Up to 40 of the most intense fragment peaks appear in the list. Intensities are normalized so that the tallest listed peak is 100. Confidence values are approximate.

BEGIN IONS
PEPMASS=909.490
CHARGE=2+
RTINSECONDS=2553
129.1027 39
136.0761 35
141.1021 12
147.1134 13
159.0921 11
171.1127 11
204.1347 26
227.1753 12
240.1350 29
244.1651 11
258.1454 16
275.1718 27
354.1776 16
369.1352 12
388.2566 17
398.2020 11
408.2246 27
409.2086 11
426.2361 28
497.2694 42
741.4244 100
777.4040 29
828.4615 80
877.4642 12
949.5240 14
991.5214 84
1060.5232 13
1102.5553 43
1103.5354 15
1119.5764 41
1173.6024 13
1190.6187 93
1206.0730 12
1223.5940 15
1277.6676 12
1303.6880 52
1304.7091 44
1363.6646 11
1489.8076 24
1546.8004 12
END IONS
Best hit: GSLASVLAQYSPQQLAGK
Confidence: 99%
PTMs: none; Elemental formula: C80H132N22O26; Explained intensity: 68%; Protein match: Hydroxymethylglutaryl-CoA synthase, cytoplasmic (HMGCS1, Q01581)
Marked peaks: [(147.1134, "y1"), (204.1347, "y2"), (275.1718, "y3"), (388.2566, "y4"), (741.4244, "y7"), (828.4615, "y8"), (991.5214, "y9"), (1119.5764, "y10"), (1190.6187, "y11"), (1489.8076, "y14"), (258.1454, "b3"), (129.1027, "y1-H2O"), (1102.5553, "y10-NH3"), (1173.6024, "y11-NH3"), (240.1350, "b3-H2O"), (398.2020, "b5-H2O"), (497.2694, "b6-H2O"), (1060.5232, "b11-NH3"), (354.1776, "internal PQQ"), (136.0761, "immonium Y")]

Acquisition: Sample origin: Homo sapiens. Sample conditions: run type: fraction series; strain: Hep3B; material: cells; health: hepatocellular carcinoma; method: Q Exactive, data-dependent LC-MS/MS; fraction: fraction 17. The fragmentation method was HCD.